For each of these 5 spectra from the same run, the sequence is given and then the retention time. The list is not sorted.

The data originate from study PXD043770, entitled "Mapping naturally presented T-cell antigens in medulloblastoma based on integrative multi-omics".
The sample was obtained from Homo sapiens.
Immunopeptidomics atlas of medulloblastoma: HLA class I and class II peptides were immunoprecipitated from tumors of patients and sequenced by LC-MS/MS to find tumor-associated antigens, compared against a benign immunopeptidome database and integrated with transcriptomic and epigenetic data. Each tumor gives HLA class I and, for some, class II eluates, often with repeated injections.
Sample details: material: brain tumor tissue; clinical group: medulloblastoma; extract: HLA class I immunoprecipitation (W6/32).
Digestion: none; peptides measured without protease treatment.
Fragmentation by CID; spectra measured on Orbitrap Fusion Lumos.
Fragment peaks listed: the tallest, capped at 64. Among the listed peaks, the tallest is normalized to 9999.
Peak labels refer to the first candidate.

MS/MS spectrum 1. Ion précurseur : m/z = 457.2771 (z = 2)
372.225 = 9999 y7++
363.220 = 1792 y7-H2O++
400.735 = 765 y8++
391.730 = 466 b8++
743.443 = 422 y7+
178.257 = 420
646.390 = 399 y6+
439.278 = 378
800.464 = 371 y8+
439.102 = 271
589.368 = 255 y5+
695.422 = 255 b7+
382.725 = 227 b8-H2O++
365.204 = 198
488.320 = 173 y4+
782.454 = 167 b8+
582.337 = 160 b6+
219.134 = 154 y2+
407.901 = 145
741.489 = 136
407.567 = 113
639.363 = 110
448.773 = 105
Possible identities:
  LGPGTRLSL 0.99
RT (min): 50.1

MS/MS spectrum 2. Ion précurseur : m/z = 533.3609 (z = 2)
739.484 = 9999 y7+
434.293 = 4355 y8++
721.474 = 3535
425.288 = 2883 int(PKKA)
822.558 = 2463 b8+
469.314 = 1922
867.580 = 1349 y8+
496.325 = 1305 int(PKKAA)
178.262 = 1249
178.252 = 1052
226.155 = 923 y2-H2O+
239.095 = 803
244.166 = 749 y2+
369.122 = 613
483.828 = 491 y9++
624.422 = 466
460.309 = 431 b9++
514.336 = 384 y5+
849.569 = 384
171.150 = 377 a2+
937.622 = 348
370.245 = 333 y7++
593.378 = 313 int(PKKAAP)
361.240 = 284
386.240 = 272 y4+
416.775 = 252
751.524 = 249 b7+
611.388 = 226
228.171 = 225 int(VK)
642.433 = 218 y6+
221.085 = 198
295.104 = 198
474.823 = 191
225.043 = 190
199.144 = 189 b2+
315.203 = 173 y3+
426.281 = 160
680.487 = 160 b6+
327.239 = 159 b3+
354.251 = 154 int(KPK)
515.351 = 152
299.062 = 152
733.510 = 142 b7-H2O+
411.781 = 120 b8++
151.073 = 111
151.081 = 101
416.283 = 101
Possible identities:
  VVKPKKAAPK 0.99
RT (min): 12.5

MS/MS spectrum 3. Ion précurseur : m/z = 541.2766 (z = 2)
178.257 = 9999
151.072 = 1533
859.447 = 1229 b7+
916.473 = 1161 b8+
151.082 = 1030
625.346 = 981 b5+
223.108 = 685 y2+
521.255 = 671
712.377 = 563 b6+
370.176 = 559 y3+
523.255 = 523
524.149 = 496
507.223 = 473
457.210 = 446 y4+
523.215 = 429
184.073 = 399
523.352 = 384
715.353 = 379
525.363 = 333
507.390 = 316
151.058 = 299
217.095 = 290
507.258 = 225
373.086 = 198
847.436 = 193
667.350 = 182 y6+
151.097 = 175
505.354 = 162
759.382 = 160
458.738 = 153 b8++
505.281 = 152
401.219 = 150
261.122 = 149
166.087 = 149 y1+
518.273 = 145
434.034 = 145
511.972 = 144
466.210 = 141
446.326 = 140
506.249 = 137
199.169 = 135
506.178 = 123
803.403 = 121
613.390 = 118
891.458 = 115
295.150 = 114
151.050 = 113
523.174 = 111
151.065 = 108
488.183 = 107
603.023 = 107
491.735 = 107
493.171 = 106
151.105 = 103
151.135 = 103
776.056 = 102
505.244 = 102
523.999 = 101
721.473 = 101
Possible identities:
  [Gln->pyro-Glu]-QRFPLSFGF 0.99
RT (min): 93.9

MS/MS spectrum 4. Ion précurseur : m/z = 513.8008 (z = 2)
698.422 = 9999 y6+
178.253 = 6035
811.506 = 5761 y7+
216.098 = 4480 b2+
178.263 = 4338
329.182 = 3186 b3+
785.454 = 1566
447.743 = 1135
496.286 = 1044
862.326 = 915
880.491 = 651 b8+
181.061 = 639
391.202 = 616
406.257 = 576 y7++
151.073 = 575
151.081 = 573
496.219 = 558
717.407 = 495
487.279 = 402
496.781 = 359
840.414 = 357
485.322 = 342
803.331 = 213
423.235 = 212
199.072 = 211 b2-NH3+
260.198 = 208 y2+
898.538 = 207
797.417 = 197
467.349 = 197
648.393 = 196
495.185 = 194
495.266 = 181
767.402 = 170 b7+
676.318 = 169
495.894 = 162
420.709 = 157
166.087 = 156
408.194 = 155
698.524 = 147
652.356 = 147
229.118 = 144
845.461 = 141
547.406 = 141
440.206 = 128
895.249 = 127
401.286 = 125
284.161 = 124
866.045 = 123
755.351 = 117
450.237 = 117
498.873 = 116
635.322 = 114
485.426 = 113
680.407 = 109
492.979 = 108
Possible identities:
  SQLPNQVLK 0.95
RT (min): 37.5

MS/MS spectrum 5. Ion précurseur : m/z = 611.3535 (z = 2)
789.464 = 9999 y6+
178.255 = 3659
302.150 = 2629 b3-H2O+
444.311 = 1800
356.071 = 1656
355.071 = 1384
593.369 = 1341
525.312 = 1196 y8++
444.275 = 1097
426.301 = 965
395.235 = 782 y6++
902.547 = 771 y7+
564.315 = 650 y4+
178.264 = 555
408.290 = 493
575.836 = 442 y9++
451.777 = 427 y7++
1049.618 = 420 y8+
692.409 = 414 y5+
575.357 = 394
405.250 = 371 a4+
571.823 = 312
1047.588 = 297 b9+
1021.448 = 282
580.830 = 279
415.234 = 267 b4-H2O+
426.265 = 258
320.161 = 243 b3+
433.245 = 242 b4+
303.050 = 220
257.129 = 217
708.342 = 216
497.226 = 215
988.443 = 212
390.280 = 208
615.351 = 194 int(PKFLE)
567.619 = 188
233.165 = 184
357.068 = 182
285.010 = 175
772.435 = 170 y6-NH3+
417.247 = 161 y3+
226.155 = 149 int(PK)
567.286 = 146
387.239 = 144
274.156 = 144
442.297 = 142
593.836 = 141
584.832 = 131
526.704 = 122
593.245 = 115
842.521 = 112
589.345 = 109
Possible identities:
  ATFLPKFLER 0.99
RT (min): 60.4